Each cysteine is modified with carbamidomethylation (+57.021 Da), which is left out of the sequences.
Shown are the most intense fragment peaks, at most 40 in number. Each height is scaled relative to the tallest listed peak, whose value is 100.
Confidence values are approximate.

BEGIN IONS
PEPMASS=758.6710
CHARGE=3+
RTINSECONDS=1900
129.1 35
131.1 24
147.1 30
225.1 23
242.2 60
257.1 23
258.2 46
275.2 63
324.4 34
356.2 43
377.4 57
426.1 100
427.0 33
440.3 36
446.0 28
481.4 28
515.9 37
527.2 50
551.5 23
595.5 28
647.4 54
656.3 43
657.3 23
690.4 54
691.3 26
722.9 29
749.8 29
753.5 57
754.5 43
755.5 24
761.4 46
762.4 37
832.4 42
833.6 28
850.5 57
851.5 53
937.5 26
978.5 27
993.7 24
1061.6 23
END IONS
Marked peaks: {"647.4": "y5", "324.4": "y5²⁺", "978.5": "y8", "993.7": "y18²⁺"}
Rank 1: CKDGFVGTGLTCSEDPCSKR, 90%
Modifications: only the fixed ones | Elemental formula: C91H148N28O34S3 | Theoretical neutral mass: 2272.9875 Da | Mass error: +1.6 ppm | Bonds covered: 3 of 19 | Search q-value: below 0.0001 | Measured neutral mass: 2272.991 Da | Order not fixed by the main ion series: C1-K2, D3-C12, S13-D15, P16-R20

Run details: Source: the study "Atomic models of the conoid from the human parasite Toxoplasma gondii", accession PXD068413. The sample material stems from Toxoplasma gondii. The digest was prepared with trypsin. Recorded on Orbitrap Eclipse. Fragments were measured at unit resolution, so match them within 0.5 m/z.